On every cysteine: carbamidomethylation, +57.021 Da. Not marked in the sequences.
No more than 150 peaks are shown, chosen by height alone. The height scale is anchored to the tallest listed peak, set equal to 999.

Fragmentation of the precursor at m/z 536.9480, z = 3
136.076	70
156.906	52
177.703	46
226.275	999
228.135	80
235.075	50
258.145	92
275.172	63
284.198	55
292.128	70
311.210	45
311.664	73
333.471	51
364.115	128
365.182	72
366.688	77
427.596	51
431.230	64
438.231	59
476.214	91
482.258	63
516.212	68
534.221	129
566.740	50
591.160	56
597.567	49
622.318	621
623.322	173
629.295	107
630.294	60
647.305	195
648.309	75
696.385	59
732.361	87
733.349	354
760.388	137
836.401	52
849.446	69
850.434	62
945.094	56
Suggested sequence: M(ox)SELGLLVQPSYQK
Assignment confidence: firm, 99%
Elemental formula: C71H117N17O23S | Monoisotopic mass: 1607.8229 Da | Intensity explained: 62% | Bond coverage: 8 of 13 | Organism: Chlamydomonas reinhardtii
Assigned peaks:
136.076  Imm-Y
228.135  internal VQ
235.075  b2
258.145  y2-NH3
275.172  y2
284.198  internal LGL
292.128  internal YQ
311.664  y5^2
364.115  b3
366.688  y6-H2O^2
438.231  y3
476.214  internal QPSY
516.212  b5-H2O
534.221  b5
622.318  y5
623.322  y5 iso1
629.295  b6-H2O
630.294  b6-H2O iso1
647.305  b6
648.309  b6 iso1
732.361  y6-H2O
733.349  y6-NH3
760.388  b7
849.446  y7

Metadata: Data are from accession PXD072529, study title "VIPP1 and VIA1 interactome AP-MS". The study covers Synechocystis sp. PCC 6803 and Chlamydomonas reinhardtii. Experimental condition: extract: co-immunoprecipitation eluate, in-gel trypsin digest. The protease here was trypsin. Ions fragmented via HCD.